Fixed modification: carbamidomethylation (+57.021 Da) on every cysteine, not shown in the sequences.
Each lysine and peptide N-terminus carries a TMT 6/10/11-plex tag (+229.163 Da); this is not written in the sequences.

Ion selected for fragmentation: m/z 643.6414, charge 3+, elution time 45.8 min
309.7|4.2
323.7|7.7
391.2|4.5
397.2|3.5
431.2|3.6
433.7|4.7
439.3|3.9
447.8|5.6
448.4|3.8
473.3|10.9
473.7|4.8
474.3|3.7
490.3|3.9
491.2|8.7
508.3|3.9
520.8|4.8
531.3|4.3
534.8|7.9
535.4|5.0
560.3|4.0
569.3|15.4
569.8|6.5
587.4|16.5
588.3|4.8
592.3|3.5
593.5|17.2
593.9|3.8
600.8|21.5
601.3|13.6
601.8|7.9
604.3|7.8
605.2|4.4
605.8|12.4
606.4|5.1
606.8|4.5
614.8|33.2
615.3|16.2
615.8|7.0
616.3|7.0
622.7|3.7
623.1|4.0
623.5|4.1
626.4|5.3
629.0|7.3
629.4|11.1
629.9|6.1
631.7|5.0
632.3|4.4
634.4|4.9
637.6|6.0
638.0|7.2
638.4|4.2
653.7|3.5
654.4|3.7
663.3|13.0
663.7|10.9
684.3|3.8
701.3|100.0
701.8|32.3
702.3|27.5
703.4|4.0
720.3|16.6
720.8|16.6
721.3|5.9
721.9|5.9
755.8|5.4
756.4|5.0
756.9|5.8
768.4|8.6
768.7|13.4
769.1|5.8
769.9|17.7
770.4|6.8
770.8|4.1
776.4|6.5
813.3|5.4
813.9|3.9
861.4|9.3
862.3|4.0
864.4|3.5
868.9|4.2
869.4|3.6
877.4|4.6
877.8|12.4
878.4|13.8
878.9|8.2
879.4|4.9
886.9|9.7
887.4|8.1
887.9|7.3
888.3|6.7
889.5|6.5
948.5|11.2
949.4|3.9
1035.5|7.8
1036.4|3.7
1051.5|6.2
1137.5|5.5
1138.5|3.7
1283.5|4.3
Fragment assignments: {"y3 +SER": 391.2, "y4 +V": 490.3, "y5 +N": 604.3, "y6 +P": 701.3, "y7 +C": 861.4, "y7 2+": 431.2, "y8 +S": 948.5, "y9 +S": 1035.5, "y11 +FT": 1283.5, "b6 2+": 491.2, "b8 2+ +SC": 614.8, "b9 2+ +P": 663.3, "b10 2+ +N": 720.8, "b11 2+ +V": 769.9, "b13 2+ +SE": 878.4, "y4-NH3": 473.3, "y5-NH3": 587.4, "b3-NH3": 629.4, "b8-H2O 2+": 605.8, "y5-NH3 13C": 588.3, "y7 13C": 862.3, "y8 13C": 949.4, "y9 13C": 1036.4}
Proposed sequence: RMEFTSSCPNVSER
Confidence in the match: near certain
Mods: only the fixed ones
Calculated monoisotopic mass: 1927.9083 Da
Precursor error: -3.1 ppm
Share of listed intensity explained: 37%
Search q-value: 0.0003
Observed mass: 1927.902 Da
Residues whose order the peaks leave open: R1-E3, F4-T5, S12-E13

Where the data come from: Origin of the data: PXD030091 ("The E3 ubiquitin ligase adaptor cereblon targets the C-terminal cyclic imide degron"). Species in the dataset: Homo sapiens and Bos taurus. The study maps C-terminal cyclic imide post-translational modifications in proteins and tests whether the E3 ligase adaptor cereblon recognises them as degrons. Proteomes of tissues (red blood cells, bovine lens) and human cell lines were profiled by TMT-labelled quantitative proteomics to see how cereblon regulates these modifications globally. Proteolysis: trypsin. MS/MS on Orbitrap Fusion Lumos, fragmentation by CID. MS2 resolution: low (0.5 m/z tolerance).